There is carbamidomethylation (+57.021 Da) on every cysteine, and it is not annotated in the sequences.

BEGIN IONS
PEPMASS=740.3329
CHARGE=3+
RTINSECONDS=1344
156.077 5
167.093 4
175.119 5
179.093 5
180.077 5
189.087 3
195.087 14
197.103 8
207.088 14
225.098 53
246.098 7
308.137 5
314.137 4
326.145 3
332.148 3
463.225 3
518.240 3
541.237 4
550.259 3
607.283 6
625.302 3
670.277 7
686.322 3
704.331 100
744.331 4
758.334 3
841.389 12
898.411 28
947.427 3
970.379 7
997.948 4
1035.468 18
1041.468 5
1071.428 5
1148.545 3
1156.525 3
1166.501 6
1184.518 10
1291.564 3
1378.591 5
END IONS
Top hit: HSTSQEGQDTIHGHPGSSSGGR
Certainty: 99%
Modifications: none; Chemical formula: C87H135N33O36; Calculated monoisotopic mass: 2217.9747 Da; Intensity explained: 92%; Cleavages seen: 15 of 21; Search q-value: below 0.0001; Protein match: Filaggrin (FLG, P20930); Neutral mass: 2217.977 Da; Order not fixed by the main ion series: S4-Q5, G7-D9, S18-G21
Peak assignments:
* 167.093 = int. HG-28
* 175.119 = y1
* 189.087 = int. ST
* 195.087 = int. HG
* 197.103 = a2
* 207.088 = b2-18
* 225.098 = b2
* 308.137 = b3-18
* 326.145 = b3
* 332.148 = int. HGH
* 463.225 = y5
* 518.240 = y11^2+
* 541.237 = b5
* 550.259 = y6
* 607.283 = y7
* 625.302 = y13^2+
* 670.277 = b6
* 686.322 = y8-18
* 704.331 = y8
* 758.334 = b14^2+
* 841.389 = y9
* 898.411 = y10
* 947.427 = y19^2+
* 970.379 = b9
* 997.948 = y20^2+
* 1035.468 = y11
* 1041.468 = y21^2+
* 1071.428 = b10
* 1148.545 = y12
* 1156.525 = a11
* 1166.501 = b11-18
* 1184.518 = b11
* 1378.591 = b13

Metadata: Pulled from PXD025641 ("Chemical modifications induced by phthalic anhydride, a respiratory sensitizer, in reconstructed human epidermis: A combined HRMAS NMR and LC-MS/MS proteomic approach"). Sampled organism(s): Homo sapiens. Experimental condition: material: reconstructed human epidermis; treatment: phthalic anhydride (13C). Digestion enzyme: trypsin. Acquisition was done on Q Exactive HF.